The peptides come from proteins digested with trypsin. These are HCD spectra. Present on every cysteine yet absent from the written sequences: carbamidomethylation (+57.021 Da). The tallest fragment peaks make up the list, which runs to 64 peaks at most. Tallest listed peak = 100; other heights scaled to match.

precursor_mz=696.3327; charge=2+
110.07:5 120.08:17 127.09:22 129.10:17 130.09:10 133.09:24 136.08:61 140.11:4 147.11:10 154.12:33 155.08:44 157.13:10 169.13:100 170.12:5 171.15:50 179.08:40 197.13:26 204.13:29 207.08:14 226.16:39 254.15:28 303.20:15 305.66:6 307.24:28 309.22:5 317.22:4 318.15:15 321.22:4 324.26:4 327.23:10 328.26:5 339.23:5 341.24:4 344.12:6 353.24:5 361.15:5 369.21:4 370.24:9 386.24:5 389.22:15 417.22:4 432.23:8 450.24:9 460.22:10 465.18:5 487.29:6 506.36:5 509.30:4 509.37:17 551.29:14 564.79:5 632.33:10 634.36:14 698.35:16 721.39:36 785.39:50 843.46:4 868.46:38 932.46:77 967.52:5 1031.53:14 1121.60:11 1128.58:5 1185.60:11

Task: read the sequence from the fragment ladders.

The precursor ion at m/z 696.3327 carries charge 2+, so its neutral mass is 1390.651 Da.

y ions: C-terminus first, starting mass water plus a proton (19.018):
y1 147.11: +128.09 = K
y2 204.13: +57.02 = G
y3 303.20: +99.07 = V
y4 450.24: +147.04 = M(+15.99)
y5 551.29: +101.05 = T
y6 698.35: +147.06 = F
y7 785.39: +87.04 = S
y8 932.46: +147.07 = F
y9 1031.53: +99.07 = V
y10 1128.58: +97.05 = P
y11 1185.60: +57.02 = G
Taking the last y ion from MH+ leaves 206.06 = Y with the terminal +43.01

The b ladder begins at 1.007 (a proton) and is read from the N-terminus:
b1 207.08: +206.07 = Y with the terminal +43.01
b3 361.15: +154.07 = possibly G + P
b4 460.22: +99.07 = V

The matched sequence, (+43.01)-YGPVFSFTM(+15.99)VGK, has a theoretical mass of 1390.659 Da.

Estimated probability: 90%
Fragment matches:
120.08,immonium F
129.10,y1-H2O
130.09,y1-NH3
136.08,immonium Y
147.11,y1
179.08,a1
204.13,y2
207.08,b1
254.15,internal-GPV
303.20,y3
361.15,b3
386.24,y4-CH4SO
432.23,y4-H2O
450.24,y4
460.22,b4
487.29,y5-CH4SO
551.29,y5
564.79,y10(2+)
634.36,y6-CH4SO
698.35,y6
721.39,y7-CH4SO
785.39,y7
868.46,y8-CH4SO
932.46,y8
967.52,y9-CH4SO
1031.53,y9
1121.60,y11-CH4SO
1128.58,y10
1185.60,y11